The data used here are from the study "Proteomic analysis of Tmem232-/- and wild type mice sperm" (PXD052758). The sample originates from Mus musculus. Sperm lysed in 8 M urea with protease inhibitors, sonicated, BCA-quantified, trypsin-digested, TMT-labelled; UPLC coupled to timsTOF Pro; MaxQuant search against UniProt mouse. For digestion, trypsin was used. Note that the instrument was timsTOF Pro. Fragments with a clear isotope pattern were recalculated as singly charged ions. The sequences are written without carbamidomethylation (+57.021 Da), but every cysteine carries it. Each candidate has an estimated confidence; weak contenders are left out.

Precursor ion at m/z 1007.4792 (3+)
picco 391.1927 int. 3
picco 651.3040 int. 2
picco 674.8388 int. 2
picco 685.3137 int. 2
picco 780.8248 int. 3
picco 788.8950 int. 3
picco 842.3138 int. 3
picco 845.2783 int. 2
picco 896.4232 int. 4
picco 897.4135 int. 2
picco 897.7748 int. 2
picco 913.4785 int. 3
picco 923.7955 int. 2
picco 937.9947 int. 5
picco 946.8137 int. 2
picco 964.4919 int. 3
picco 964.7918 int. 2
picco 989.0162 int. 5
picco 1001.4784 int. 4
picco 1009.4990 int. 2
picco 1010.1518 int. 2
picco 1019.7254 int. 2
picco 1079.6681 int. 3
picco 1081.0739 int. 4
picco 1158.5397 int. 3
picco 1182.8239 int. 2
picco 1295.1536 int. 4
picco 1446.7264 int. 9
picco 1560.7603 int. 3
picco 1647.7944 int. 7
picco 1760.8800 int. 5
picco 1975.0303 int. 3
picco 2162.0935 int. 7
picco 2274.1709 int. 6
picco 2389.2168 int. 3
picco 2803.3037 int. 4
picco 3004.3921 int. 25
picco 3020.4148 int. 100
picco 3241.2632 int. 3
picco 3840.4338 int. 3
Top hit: ESDEGDNLWTLLSNPDTHHIGVCALAR
P(correct): 0.60
Neutral mass: 3019.416 Da
Fragment matches:
842.3138  b8-H2O+
1001.4784  precursor-H2O+++
1446.7264  y13+
1560.7603  y14+
1647.7944  y15+
1760.8800  y16+
2274.1709  y20+
3020.4148  precursor+